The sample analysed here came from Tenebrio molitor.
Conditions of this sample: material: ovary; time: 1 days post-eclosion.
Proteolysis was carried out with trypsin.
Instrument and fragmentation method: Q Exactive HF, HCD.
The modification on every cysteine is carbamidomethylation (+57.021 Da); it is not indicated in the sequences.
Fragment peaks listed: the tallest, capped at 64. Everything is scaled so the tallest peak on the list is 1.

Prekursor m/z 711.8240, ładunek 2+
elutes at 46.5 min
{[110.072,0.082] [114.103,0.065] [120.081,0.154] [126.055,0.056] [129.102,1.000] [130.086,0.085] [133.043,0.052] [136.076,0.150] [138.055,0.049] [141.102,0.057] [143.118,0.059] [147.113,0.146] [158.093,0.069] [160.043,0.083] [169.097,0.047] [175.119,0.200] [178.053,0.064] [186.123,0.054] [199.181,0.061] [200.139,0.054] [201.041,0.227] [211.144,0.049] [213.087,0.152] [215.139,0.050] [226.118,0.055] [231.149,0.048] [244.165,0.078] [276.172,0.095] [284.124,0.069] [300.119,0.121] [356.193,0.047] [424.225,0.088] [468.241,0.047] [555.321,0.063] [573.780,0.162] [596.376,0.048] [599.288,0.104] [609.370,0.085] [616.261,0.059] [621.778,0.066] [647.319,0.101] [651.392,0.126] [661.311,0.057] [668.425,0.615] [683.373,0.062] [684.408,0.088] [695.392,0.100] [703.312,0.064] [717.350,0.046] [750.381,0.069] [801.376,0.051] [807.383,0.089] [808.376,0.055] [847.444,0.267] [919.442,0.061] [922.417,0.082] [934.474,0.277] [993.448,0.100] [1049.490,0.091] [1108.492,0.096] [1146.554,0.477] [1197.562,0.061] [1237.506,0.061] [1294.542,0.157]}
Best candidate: KGEDADFNAGWGR (confidence 0.99)
Chemical formula: C61H87N19O21; Calculated monoisotopic mass: 1421.6324 Da; Precursor error: +0.7 ppm; Intensity explained: 18%; Precursor neutral mass: 1421.633 Da; Stretches of unproven order: F7-G12
Assigned peaks: 175.119 = y1 | 807.383 = y7 | 922.417 = y8 | 993.448 = y9 | 1108.492 = y10 | 1237.506 = y11 | 1294.542 = y12 | 186.123 = b2 | 616.261 = b6 | 158.093 = y1-NH3 | 169.097 = b2-NH3 | 300.119 = b6-NH3++ | 703.312 = p-NH3++ | 120.081 = imm. F